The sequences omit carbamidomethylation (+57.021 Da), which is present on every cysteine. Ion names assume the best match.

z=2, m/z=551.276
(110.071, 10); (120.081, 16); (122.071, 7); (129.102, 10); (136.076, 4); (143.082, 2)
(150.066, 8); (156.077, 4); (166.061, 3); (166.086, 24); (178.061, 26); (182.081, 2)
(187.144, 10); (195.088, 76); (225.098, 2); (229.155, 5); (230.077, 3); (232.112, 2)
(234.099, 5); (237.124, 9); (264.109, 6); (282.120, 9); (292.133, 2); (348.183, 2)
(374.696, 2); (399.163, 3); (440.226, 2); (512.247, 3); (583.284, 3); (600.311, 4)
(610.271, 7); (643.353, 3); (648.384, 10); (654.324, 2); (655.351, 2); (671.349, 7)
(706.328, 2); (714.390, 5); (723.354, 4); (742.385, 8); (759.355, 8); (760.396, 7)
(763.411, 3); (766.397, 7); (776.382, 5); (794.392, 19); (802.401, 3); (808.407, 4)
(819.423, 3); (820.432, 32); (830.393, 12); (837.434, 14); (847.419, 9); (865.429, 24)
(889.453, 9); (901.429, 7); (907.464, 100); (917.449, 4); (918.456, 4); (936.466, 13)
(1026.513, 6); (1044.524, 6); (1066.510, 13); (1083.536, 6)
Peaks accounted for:
y1 +F: 166.086
y2 +A: 237.124
y6: 648.384
y7 +D: 763.411
y8 +G: 820.432
y9 +S: 907.464
y10 +H: 1044.524
b2 +GH: 195.088
b3 +S: 282.120
b6 +GDR: 610.271
b7 +L: 723.354
b8 +A: 794.392
b9 +A: 865.429
b10 +A: 936.466
y9-H2O: 889.453
y10-H2O: 1026.513
b3-H2O: 264.109
b7-NH3: 706.328
b8-H2O: 776.382
b9-H2O: 847.419
b10-H2O: 918.456
a8: 766.397
a9: 837.434
int(AA): 143.082
int(HS): 225.098
immonium H: 110.071
immonium F: 120.081
Likeliest peptide: GHSGDRLAAAF 99%
PTMs: none | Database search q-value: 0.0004 | Protein: Probable 3-ketoacyl-CoA thiolase (hadb-1, P34255) | Location: 196-206 | Specificity: one end was not made by the enzyme

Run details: Derived from Caenorhabditis elegans. Sample details: strain: syp-4::ha(ie29); gfp::cosa-1(meIs8); genotype: HA-tagged SYP-4, GFP-tagged COSA-1; material: meiotic nuclei from germline; time: young adult (48 hours after L1); medium: peptone-enriched nematode growth medium with E. coli OP50; treatment: bait: anti-HA antibody (SYP-4::HA); extract: anti-HA immunoprecipitation, in-gel digestion. The proteins had been digested by chymotrypsin.